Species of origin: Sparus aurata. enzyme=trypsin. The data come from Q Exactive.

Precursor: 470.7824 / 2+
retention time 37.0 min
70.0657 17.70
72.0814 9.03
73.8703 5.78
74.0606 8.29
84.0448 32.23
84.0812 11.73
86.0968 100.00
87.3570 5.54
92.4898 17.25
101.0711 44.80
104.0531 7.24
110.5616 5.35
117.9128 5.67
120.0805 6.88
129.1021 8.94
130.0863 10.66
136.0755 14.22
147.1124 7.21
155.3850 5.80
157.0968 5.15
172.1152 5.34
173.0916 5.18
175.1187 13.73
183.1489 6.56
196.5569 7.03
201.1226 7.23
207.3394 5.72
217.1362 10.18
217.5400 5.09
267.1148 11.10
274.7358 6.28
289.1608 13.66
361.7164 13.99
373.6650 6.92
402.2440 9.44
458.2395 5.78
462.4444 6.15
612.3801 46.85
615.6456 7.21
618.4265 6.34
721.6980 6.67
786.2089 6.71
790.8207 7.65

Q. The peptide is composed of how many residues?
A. Residues: 8.

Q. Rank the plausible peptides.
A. LSQPLINR, 98%

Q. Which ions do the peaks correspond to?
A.
- 86.0968: L/I immonium
- 612.3801: y5
- 101.0711: Q immonium
- 84.0448: Q-17 immonium
- 70.0657: P immonium
- 175.1187: y1
- 289.1608: y2
- 402.2440: y3
- 201.1226: b2

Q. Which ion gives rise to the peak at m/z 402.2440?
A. Peak at m/z 402.2440, assigned y3: the last 3 residues (INR), charge 1+.